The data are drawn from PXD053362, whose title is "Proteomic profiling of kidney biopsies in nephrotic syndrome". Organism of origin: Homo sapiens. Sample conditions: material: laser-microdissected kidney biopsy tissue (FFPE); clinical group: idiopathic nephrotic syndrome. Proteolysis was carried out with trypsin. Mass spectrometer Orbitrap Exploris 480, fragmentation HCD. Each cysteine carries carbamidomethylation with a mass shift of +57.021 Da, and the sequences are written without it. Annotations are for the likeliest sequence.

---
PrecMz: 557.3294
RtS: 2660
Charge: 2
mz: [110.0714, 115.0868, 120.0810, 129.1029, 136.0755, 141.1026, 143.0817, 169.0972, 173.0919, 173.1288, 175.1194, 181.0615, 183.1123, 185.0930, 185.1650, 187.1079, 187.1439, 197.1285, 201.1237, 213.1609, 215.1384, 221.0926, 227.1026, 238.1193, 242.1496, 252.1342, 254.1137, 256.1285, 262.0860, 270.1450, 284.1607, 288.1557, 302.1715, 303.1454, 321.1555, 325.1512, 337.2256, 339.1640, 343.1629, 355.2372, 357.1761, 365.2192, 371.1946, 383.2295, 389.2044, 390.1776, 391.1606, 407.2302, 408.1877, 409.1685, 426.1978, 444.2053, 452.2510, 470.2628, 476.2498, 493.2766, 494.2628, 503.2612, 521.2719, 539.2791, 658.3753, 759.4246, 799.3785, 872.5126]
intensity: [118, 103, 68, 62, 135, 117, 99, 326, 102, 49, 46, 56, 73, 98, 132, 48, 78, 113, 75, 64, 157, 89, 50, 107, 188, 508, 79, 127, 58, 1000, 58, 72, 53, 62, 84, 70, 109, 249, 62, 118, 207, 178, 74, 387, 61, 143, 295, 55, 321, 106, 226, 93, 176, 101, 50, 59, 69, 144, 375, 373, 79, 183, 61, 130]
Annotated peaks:
658.3753: y6
759.4246: y7 +T
872.5126: y8 +I
143.0817: b2 +AA
242.1496: b3 +V
355.2372: b4 +I
129.1029: y1-18
201.1237: y2-17
337.2256: b4-18
115.0868: a2
Sequence: AAVITTPEIAK
How sure: moderate, 65%
Not ruled out: n/a